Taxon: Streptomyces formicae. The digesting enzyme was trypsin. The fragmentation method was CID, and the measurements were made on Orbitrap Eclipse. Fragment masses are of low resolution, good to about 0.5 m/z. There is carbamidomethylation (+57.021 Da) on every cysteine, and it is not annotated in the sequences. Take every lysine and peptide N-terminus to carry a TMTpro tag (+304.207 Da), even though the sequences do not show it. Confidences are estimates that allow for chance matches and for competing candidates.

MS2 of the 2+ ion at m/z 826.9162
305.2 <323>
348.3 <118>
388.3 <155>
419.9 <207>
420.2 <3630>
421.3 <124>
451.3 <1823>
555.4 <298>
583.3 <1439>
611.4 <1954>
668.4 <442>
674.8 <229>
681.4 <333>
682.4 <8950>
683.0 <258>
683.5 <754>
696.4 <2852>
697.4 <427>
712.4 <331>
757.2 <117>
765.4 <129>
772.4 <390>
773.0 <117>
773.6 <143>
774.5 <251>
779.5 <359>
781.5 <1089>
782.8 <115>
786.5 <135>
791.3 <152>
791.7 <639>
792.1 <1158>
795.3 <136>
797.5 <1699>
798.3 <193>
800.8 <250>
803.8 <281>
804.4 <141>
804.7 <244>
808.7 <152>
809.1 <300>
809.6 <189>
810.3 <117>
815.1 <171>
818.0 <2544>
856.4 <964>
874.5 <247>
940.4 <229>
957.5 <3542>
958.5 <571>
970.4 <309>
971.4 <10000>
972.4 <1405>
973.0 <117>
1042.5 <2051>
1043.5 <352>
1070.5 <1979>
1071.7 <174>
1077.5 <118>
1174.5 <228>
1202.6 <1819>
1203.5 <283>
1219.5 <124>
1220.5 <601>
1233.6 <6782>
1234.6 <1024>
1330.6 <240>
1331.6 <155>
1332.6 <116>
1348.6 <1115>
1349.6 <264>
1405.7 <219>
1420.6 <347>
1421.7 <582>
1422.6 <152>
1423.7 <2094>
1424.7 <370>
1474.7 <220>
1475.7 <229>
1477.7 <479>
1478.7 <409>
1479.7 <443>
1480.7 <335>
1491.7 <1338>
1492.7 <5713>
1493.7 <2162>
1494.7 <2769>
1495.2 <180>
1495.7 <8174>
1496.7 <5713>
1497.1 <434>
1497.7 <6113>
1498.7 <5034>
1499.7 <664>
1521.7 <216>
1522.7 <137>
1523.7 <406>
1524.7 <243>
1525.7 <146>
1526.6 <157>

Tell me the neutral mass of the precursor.
The value is 1651.818 Da, the product of (m/z − 1.00728) and 2.

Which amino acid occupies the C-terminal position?
That is lysine (K).

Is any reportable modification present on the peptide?
Negative.

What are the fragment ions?
451.3: y1, 611.4: y2, 682.4: y3, 797.5: y4, 957.5: y5, 1070.5: y6, 1233.6: y7, 420.2: b1, 583.3: b2, 696.4: b3, 856.4: b4, 971.4: b5, 1042.5: b6, 1202.6: b7, 779.5: y4-H2O, 940.4: y5-NH3, 555.4: a2, 668.4: a3, 1174.5: a7, 818.0: precursor-H2O++, 421.3: b1 isotope, 697.4: b3 isotope, 798.3: y4 isotope, 958.5: y5 isotope, 972.4: b5 isotope, 1043.5: b6 isotope, 1071.7: y6 isotope, 1203.5: b7 isotope, 1234.6: y7 isotope

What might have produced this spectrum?
DYLCDACK, secure, 99%

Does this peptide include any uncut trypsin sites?
Zero missed sites.

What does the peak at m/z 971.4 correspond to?
The ion observed at m/z 971.4 is b5. It represents the first 5 residues (DYLCD), charge 1+.